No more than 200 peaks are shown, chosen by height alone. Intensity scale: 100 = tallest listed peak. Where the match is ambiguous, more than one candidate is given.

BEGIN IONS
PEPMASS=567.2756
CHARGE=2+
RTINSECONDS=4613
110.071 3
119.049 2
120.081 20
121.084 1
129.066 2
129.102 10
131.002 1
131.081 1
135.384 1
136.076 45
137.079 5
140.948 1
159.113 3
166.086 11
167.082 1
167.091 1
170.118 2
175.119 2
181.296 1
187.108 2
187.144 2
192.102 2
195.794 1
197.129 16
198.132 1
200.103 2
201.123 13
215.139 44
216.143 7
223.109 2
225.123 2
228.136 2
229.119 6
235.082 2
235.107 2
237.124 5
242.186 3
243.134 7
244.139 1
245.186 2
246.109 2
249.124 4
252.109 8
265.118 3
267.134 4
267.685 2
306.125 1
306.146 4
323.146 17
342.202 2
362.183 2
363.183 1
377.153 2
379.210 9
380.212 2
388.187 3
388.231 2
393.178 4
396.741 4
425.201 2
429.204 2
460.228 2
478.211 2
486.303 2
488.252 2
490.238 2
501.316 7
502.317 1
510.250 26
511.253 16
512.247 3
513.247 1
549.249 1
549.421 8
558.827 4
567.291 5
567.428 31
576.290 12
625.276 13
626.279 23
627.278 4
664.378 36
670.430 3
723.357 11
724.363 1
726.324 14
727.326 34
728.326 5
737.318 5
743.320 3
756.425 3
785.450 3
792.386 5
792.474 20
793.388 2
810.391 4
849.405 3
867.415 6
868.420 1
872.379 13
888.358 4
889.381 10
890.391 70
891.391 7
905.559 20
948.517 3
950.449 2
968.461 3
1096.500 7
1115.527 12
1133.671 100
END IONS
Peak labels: 166.09 y1 +F, 267.13 y2 +T, 510.25 y10^2, 252.11 b2 +NH, 323.15 b3 +A, 576.29 b6 +PGV, 723.36 b7 +F, 362.18 b7^2, 810.39 b8 +S, 867.42 b9 +G, 968.46 b10 +T, 249.12 y2-H2O, 306.15 y3-H2O, 393.18 y4-H2O, 235.08 b2-NH3, 792.39 b8-H2O, 849.41 b9-H2O, 425.20 b9-H2O^2, 950.45 b10-H2O, 110.07 Imm-H, 120.08 Imm-F, 121.08 Imm-F isotope, 167.09 y1 isotope, 724.36 b7 isotope, 793.39 b8-H2O isotope, 868.42 b9 isotope
Best match: NHAPGVFSGTF
P(correct): 99%
PTMs: none
Mass error: +5.7 ppm
Cleavages seen: 8 of 10
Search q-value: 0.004
Protein's organism: Homo sapiens
Observed mass: 1132.537 Da
Residues the ladder does not order: P4-V6

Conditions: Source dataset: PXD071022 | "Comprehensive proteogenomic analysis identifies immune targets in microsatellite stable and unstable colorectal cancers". The sample is from Homo sapiens. Experimental condition: material: primary tumor tissue (colon); clinical group: colorectal adenocarcinoma; extract: HLA class I peptides (W6/32 immunoprecipitation). A protease was not used on the sample before the peptides were measured. What were the spectra measured on? Orbitrap Ascend.